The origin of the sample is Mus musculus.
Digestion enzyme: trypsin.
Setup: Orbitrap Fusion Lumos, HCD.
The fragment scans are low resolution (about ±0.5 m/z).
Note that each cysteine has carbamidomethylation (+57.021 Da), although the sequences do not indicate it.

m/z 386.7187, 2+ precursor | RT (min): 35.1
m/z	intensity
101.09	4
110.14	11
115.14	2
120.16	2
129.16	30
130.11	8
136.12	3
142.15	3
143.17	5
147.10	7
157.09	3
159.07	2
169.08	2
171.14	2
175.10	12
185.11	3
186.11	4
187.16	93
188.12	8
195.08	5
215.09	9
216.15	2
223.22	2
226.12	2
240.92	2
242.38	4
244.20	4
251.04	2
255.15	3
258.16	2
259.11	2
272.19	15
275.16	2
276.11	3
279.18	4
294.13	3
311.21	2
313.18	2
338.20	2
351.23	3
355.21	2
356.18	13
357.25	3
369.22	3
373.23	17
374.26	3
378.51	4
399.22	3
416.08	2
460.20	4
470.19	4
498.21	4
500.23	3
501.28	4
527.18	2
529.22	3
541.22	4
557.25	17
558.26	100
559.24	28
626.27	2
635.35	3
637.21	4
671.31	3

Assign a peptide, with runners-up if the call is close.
{"TIGQPTR": "very high"}

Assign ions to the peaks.
157.09: y1-H2O
175.10: y1
187.16: a2
215.09: b2
244.20: a3
258.16: y2-H2O
259.11: y2-NH3
272.19: b3
276.11: y2
355.21: y3-H2O
356.18: y3-NH3
357.25: y3-NH3+i
373.23: y3
374.26: y3+i
501.28: y4
541.22: y5-NH3
558.26: y5
559.24: y5+i
671.31: y6

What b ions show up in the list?
b2 and b3.

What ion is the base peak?
m/z 558.26 corresponds to y5, i.e. the last 5 residues (GQPTR), charge 1+.

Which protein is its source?
Piwi-like protein 2 (Piwil2, Q8CDG1), residues 701 to 707.